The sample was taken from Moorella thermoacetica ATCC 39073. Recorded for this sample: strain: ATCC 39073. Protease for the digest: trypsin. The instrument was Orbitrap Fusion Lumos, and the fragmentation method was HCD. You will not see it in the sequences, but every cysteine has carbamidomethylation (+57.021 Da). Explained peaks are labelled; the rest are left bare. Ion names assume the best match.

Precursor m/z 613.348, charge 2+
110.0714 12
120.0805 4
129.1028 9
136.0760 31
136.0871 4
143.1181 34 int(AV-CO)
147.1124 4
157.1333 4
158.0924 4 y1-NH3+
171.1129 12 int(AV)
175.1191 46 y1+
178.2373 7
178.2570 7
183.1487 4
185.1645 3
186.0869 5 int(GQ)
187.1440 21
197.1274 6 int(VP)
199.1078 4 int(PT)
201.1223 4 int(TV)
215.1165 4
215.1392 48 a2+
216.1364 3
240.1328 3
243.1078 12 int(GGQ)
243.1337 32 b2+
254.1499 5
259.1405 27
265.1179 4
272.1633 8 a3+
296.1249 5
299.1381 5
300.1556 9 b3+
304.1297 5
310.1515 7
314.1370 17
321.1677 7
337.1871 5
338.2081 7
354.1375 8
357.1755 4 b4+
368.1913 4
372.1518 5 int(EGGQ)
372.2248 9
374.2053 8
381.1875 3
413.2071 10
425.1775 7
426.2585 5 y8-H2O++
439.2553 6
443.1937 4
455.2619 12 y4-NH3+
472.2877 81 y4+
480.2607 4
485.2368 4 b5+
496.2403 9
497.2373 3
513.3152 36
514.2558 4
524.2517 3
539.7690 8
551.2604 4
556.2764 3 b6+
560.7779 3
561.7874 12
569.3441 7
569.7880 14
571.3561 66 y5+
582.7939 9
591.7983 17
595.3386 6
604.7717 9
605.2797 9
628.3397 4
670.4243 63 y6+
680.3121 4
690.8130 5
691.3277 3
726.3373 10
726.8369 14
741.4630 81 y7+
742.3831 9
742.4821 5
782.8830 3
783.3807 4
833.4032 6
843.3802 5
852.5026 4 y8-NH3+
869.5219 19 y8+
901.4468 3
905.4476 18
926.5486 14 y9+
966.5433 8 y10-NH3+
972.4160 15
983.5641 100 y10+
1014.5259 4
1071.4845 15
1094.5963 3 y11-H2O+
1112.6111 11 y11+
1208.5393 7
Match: LEGGQAVVPTVR (99%)
Modifications: none
Calculated mass: 1224.6826 Da
Intensity explained: 55%
Protein: 3-methyl-2-oxobutanoate hydroxymethyltransferase (panB, Q2RM79)
Protein positions: 118-129
Species: Moorella thermoacetica
Residues whose order the peaks leave open: P9-V11